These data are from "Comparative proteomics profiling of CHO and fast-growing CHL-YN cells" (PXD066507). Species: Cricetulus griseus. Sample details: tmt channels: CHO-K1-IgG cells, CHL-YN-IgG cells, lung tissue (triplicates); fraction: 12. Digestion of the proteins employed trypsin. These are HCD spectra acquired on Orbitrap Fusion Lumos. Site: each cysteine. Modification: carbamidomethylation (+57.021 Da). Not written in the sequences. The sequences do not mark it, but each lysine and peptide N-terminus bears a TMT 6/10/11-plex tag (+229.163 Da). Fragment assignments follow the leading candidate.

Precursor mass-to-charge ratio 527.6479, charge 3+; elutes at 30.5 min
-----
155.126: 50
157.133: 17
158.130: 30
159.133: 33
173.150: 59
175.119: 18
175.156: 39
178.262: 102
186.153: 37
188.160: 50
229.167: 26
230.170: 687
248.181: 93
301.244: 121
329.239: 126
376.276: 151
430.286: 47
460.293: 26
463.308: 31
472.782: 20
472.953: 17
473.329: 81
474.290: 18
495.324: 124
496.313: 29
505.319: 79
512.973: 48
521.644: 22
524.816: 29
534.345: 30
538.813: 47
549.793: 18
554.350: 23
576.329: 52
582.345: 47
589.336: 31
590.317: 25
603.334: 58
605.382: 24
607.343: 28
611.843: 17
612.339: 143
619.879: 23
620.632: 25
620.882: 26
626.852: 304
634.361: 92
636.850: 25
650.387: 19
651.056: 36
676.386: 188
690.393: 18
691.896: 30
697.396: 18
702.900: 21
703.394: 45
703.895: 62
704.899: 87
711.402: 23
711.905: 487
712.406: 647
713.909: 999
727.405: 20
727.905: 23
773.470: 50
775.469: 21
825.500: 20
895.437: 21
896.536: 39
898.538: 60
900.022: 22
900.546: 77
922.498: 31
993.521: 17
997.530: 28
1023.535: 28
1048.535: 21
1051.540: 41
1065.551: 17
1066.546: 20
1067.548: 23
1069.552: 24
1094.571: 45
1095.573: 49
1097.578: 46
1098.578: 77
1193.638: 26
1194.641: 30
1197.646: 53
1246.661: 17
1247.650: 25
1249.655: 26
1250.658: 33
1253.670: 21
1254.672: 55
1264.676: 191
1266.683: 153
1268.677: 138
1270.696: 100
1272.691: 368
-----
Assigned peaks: {"tag ion": 230.170, "a1": 301.244, "b1": 329.239, "y1": 376.276, "b2": 430.286, "b4^2+": 474.290, "y4^2+": 496.313, "y2": 505.319, "p-H2O^3+": 521.644, "b5^2+": 538.813, "y5^2+": 576.329, "b3": 590.317, "b6^2+": 603.334, "y6^2+": 626.852, "y3": 634.361}
Match: VTCKEEK
Confidence: 90%
Other contenders: none
Modified residues: only the fixed ones
Chemical formula: C60[13C]12H124N13[15N]3O20S
Calculated mass: 1579.9212 Da
Precursor error: +0.4 ppm
Share of listed intensity explained: 23%
Neutral mass: 1579.922 Da
Order not shown by the fragments: none